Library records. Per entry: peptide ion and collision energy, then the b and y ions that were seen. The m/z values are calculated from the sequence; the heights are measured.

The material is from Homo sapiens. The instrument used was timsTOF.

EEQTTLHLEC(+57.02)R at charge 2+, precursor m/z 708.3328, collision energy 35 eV
387.151 <100> (b(3))
464.192 <59> (y(3))
488.199 <55> (b(4))
577.276 <25> (y(4))
714.335 <20> (y(5))
827.419 <53> (y(6))
928.467 <27> (y(7))
1081.516 <14> (b(9))
1157.573 <32> (y(9))

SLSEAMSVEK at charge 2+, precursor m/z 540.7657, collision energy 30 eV
276.155 <30> (y(2))
375.224 <20> (y(3))
462.256 <62> (y(4))
593.296 <12> (y(5))
664.333 <30> (y(6))
793.376 <21> (y(7))
880.408 <100> (y(8))
934.419 <15> (b(9))

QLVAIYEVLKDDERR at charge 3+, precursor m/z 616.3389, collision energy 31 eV
331.220 <32> (y(2))
412.255 <60> (b(4))
460.263 <38> (y(3))
466.251 <80> (y(7)^2)
575.290 <66> (y(4))
580.307 <58> (y(9)^2)
661.839 <68> (y(10)^2)
690.317 <29> (y(5))
718.381 <64> (y(11)^2)
753.899 <62> (y(12)^2)
803.433 <100> (y(13)^2)
817.445 <52> (b(7))
818.411 <45> (y(6))
859.975 <69> (y(14)^2)
1272.720 <21> (b(11))

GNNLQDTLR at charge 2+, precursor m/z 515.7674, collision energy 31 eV
286.115 <32> (b(3))
389.251 <14> (y(3))
399.199 <12> (b(4))
504.278 <39> (y(4))
527.257 <7> (b(5))
632.336 <100> (y(5))
745.420 <37> (y(6))
856.416 <7> (b(8))
859.463 <7> (y(7))

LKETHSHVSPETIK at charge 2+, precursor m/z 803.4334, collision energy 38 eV
371.229 <89> (b(3))
773.440 <65> (y(7))
833.426 <100> (b(7))
997.531 <78> (y(9))
1364.680 <81> (y(12))

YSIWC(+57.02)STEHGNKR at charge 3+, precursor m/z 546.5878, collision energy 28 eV
251.103 <24> (b(2))
306.172 <19> (y(5)^2)
417.257 <14> (y(3))
421.217 <33> (y(7)^2)
464.733 <51> (y(8)^2)
474.278 <11> (y(4))
544.749 <100> (y(9)^2)
550.266 <27> (b(4))
611.337 <15> (y(5))
637.788 <61> (y(10)^2)
694.330 <34> (y(11)^2)
737.846 <48> (y(12)^2)
740.380 <24> (y(6))
841.427 <21> (y(7))
928.460 <30> (y(8))
1088.490 <14> (y(9))
1274.569 <16> (y(10))

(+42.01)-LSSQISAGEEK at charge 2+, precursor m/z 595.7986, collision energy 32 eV
330.166 <35> (b(3))
405.198 <84> (y(3))
458.225 <18> (b(4))
462.219 <100> (y(4))
533.257 <15> (y(5))
571.309 <43> (b(5))
620.289 <85> (y(6))
733.373 <29> (y(7))
861.431 <18> (y(8))
948.463 <30> (y(9))
1035.495 <30> (y(10))
1044.484 <49> (b(10))

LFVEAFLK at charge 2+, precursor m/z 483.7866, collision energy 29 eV
261.160 <72> (b(2))
407.265 <89> (y(3))
478.302 <100> (y(4))
607.345 <50> (y(5))
706.413 <64> (y(6))
853.482 <63> (y(7))

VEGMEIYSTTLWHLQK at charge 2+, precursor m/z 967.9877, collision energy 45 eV
229.118 <100> (b(2))
286.140 <23> (b(3))
388.255 <82> (y(3))
417.180 <53> (b(4))
525.314 <34> (y(4))
546.223 <50> (b(5))
659.307 <23> (b(6))
711.394 <33> (y(5))
822.370 <42> (b(7))
824.478 <57> (y(6))
909.402 <53> (b(8))
925.525 <40> (y(7))
1026.573 <35> (y(8))
1113.605 <32> (y(9))
1276.668 <25> (y(10))
1389.753 <30> (y(11))
1547.720 <59> (b(13))